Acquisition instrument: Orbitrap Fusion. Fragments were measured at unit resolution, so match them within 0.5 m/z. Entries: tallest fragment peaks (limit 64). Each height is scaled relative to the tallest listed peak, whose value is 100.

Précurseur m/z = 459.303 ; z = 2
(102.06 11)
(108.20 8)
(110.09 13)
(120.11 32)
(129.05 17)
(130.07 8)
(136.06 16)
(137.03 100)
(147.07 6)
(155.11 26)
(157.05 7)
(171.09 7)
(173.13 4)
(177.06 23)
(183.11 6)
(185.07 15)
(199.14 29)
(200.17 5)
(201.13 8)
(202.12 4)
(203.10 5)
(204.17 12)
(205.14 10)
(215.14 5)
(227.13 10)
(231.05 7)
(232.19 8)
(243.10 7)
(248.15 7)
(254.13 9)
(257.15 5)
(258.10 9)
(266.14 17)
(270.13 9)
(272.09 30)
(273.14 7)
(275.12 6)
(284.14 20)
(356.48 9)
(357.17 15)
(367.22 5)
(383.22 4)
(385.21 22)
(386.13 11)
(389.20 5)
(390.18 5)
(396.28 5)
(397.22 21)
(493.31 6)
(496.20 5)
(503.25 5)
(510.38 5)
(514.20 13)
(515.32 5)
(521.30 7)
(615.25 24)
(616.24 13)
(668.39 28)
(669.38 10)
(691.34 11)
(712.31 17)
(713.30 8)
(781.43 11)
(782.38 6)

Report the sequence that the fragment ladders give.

Precursor m/z 459.303 at 2+ works out to 916.591 Da neutral mass.

y series read C-terminus first; origin at water plus a proton (19.018):
y(n) 155.11: +136.09 = a gap that this step does not resolve
y(n) 284.14: +129.03 = E
y(n) 397.22: +113.08 = L/I
y(n) 510.38: +113.16 = L/I
y(n) 668.39: +158.01 = possibly A + S, or G + T (order not shown)
y(n) 781.43: +113.04 = L/I
From the final y ion to the whole peptide (MH+): 136.17 = a gap that this step does not resolve

These singly charged ions give only part of the sequence: <gap 136.17>L<gap 158.01>LLE<gap 136.09>. Leu and Ile weigh the same, so both are written L.

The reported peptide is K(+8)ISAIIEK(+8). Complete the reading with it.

136.17: K(+8), 136.109 by calculation
158.01: SA, 158.069 by calculation
136.09: K(+8), 136.109 by calculation
Calculated mass 916.593 Da; observed 916.591 Da.

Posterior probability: 0.99
Explained peaks:
137.03 → y1-18
155.11 → y1
232.19 → b2-18
266.14 → y2-18
284.14 → y2
390.18 → b4-18
397.22 → y3
503.25 → b5-18
510.38 → y4
521.30 → b5
668.39 → y6
669.38 → y6 iso1
781.43 → y7
782.38 → y7 iso1